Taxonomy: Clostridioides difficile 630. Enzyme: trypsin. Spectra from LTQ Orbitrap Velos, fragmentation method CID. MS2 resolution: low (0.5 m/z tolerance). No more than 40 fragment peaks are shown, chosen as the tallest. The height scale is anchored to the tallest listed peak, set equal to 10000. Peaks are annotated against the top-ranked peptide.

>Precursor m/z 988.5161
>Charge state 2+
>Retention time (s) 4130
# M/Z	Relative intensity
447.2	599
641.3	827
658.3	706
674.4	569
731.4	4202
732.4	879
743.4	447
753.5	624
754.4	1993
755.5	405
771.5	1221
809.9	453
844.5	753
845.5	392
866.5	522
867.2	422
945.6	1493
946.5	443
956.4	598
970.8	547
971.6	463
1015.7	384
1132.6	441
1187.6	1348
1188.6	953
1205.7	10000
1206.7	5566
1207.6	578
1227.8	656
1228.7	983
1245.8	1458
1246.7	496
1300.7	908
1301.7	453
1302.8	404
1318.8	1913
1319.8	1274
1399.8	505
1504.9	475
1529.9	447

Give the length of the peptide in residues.
19 residues long.

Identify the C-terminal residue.
Residue: arginine (R).

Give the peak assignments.
447.2: y4, 674.4: y7 +GGI, 731.4: y8 +G, 844.5: y9 +I, 945.6: y10 +T, 1205.7: y12 +PY, 1318.8: y13 +L, 1504.9: y15 +GE, 809.9: y16++ +N, 866.5: y17++ +L, 658.3: b6, 771.5: b7 +L, 1132.6: b10 +PYT, 1245.8: b11 +I, 1529.9: b15, 1187.6: y12-H2O, 1300.7: y13-H2O, 641.3: b6-NH3, 753.5: b7-H2O, 754.4: b7-NH3, 1227.8: b11-H2O, 1228.7: b11-NH3, 1399.8: b14-NH3, 743.4: a7, 732.4: y8 13C, 755.5: b7-NH3 13C, 845.5: y9 13C, 946.5: y10 13C, 1188.6: y12-H2O 13C, 1206.7: y12 13C, 1246.7: b11 13C, 1319.8: y13 13C

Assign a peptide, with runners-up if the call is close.
- MLLNGELPYTIGGGIGQSR, probability 0.99

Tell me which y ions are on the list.
y4, y7, y8, y9, y10, y12, y13, y15, y16 and y17.